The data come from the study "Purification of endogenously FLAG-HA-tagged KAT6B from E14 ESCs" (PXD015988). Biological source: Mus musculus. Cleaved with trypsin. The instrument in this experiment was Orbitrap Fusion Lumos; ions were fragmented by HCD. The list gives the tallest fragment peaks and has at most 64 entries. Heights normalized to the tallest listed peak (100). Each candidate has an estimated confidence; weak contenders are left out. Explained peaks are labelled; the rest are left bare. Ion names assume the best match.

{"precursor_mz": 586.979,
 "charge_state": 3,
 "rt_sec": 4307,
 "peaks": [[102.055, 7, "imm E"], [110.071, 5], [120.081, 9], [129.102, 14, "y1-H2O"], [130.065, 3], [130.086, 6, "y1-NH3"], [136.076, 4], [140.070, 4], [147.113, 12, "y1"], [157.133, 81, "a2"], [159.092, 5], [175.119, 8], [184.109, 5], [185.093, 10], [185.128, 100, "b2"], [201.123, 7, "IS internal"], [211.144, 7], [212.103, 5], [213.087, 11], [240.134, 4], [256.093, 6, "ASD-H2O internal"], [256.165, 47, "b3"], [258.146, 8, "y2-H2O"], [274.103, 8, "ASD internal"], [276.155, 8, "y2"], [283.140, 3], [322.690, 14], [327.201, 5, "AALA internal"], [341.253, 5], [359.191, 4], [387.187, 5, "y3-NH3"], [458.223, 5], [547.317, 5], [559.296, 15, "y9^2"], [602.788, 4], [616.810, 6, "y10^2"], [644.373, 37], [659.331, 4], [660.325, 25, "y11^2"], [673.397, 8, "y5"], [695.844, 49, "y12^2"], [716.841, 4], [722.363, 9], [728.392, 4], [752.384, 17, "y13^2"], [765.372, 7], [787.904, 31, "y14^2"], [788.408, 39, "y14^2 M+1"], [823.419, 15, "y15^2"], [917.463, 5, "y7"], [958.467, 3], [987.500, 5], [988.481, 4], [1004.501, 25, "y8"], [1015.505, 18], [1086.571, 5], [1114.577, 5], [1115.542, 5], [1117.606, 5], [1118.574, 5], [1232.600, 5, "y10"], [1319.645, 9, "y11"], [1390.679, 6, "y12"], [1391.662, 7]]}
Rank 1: LAALASDISEDRLQEK
Est. probability: 99%
Next best: none in contention
PTMs: none
Explained intensity: 70%
Organism: Mus musculus
Order taken from the database: E10-D11, R12-Q14